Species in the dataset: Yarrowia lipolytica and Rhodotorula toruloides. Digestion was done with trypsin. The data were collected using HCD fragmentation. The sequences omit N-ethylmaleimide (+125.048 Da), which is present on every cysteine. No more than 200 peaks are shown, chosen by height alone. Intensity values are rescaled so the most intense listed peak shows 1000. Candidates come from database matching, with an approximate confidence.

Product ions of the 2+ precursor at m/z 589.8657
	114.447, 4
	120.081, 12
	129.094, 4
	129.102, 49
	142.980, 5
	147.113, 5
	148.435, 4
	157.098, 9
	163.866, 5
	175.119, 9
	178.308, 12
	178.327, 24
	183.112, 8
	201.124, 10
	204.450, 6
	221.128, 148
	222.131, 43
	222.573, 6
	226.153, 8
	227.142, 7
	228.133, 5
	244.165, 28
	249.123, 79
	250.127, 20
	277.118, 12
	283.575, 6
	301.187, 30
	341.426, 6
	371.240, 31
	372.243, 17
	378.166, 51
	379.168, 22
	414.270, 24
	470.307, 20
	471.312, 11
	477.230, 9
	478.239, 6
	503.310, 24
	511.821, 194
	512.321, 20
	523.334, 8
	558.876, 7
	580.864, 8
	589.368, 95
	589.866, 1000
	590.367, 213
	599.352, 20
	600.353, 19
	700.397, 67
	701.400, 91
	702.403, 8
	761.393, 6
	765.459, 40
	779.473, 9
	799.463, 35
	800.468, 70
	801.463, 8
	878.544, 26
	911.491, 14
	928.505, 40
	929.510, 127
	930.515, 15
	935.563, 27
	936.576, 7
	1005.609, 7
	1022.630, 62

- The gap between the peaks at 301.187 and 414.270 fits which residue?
  Gap of 113.083 observed, consistent with residue mass 113.084 for leucine or isoleucine (L/I).

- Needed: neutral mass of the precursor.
  With 1.00728 as the proton mass, (m/z − 1.00728) × 2 = 1177.717 Da.

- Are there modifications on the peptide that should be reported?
  None to report.

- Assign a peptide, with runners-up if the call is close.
  1) GVPIRLEIGPK: very high

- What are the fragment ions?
  129.10: a2 | 147.11: y1 | 157.10: b2 | 226.15: a3 | 227.14: y2-NH3 | 244.17: y2 | 301.19: y3 | 414.27: y4 | 503.31: y9-NH3^2 | 511.82: y9^2 | 512.32: internal IRLE | 523.33: b5 | 580.86: parent-H2O^2 | 589.87: parent^2 | 590.37: parent^2 M+1 | 765.46: b7 | 878.54: b8 | 935.56: b9 | 1005.61: y9-NH3 | 1022.63: y9
Probable co-eluting peptide: TFEVTEVPVR (2+), giving 175.12: y1 | 249.12: b2 | 371.24: y3 | 378.17: b3 | 470.31: y4 | 477.23: b4 | 599.35: y5 | 700.40: y6 | 799.46: y7 | 928.51: y8